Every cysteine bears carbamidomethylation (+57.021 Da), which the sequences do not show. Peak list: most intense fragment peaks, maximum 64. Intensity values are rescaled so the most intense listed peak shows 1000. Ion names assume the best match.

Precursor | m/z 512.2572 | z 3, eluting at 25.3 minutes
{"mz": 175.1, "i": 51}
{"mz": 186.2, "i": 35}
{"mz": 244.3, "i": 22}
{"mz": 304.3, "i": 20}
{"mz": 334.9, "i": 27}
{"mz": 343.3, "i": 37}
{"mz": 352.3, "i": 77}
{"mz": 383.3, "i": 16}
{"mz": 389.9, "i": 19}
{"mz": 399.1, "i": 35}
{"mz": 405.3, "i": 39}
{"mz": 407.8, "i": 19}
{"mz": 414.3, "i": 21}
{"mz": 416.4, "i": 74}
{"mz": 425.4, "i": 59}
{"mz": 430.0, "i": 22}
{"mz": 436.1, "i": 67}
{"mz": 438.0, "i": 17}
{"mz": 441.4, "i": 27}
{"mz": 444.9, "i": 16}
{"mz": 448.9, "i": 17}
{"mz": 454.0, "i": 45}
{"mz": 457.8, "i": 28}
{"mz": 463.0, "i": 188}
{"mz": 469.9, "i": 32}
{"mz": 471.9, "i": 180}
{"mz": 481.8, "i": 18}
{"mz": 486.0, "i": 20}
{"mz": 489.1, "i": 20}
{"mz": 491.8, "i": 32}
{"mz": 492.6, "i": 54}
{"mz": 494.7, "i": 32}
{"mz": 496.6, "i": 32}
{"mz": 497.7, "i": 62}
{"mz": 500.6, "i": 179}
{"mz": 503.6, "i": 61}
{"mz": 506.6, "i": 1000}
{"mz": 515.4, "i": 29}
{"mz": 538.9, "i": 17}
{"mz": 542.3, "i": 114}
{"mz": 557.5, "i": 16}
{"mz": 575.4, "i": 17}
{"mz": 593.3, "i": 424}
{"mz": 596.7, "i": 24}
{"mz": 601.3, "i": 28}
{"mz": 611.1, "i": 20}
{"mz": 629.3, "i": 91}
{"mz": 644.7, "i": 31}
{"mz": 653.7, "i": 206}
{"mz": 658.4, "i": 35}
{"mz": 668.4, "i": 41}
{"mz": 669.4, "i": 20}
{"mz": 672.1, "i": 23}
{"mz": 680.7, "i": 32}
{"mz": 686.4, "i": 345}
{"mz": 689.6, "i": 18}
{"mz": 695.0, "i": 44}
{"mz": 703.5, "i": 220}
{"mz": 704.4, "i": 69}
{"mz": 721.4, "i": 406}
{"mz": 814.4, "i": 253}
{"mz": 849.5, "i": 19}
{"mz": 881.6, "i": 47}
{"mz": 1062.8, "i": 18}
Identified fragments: prec-18^3 = 506.6 | y5 = 593.3 | y6 = 721.4 | b7 = 686.4 | b8 = 814.4 | y13^2 = 703.5 | b9-18^2 = 463.0 | b9^2 = 471.9 | b5 = 542.3 | b6 = 629.3 | y7^2 = 425.4 | y1 = 175.1 | y8^2 = 454.0 | b7-18 = 668.4 | y3 = 405.3 | b3 = 343.3 | b10^2 = 515.4 | y11^2 = 596.7 | b4 = 414.3 | b7-18 isotope = 669.4 | y7 = 849.5
Sequence: [Acetyl]-SGRAQSGKQSTTER, very strong
Molecular formula: C59H103N23O25
Error: +0.1 ppm
Share of listed intensity explained: 68%
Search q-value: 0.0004
Source protein: Serine/threonine-protein phosphatase (PPP3CC, A0A6J0SI28)

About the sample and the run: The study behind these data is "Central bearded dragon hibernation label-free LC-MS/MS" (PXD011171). Taxonomy: Pogona vitticeps. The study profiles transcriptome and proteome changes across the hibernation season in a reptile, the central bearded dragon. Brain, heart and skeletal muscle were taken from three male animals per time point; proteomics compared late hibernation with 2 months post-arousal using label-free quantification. The peptides come from proteins digested with trypsin. For these measurements the instrument was Orbitrap Fusion Lumos. Expect fragment mass errors of up to 0.5 m/z.